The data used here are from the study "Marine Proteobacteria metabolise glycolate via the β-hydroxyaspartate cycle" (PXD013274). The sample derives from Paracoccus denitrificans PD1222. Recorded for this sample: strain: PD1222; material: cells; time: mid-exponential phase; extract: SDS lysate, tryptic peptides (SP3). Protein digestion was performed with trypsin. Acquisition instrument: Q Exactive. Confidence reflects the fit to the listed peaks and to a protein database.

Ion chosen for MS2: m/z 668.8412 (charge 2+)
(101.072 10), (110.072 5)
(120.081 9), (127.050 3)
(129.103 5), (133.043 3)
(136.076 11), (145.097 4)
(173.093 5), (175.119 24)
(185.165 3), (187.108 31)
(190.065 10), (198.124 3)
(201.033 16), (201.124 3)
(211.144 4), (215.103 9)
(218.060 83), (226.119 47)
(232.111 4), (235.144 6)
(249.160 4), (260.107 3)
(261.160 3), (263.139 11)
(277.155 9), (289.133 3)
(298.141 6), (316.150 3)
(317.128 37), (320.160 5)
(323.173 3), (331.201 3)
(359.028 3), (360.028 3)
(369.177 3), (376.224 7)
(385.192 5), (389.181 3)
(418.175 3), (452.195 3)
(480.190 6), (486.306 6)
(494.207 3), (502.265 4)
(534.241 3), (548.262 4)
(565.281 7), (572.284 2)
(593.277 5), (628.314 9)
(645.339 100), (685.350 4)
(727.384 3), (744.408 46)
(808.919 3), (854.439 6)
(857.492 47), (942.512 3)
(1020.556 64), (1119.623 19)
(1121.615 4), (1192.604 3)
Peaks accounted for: 133.04 is immonium C(cam), 136.08 is immonium Y, 175.12 is y1, 190.07 is a2, 211.14 is int PL, 218.06 is b2, 232.11 is int C(+57.02)V-CO, 235.14 is int VY-CO, 249.16 is int YL-CO, 260.11 is int C(+57.02)V, 263.14 is int VY, 277.16 is int YL, 289.13 is a3, 317.13 is b3, 323.17 is y5++, 376.22 is int VYL, 418.18 is y3-NH3, 452.20 is a4, 480.19 is b4, 502.27 is y8-NH3++, 565.28 is a5, 593.28 is b5, 628.31 is y5-NH3, 645.34 is y5, 727.38 is y6-NH3, 744.41 is y6, 857.49 is y7, 1020.56 is y8, 1119.62 is y9
Putative peptide: GC(+57.02)VYLVPLMER
Confidence: 0.99
Modifications: carbamidomethylation on C2 | Calculated mass: 1335.6679 Da | Neutral mass: 1335.668 Da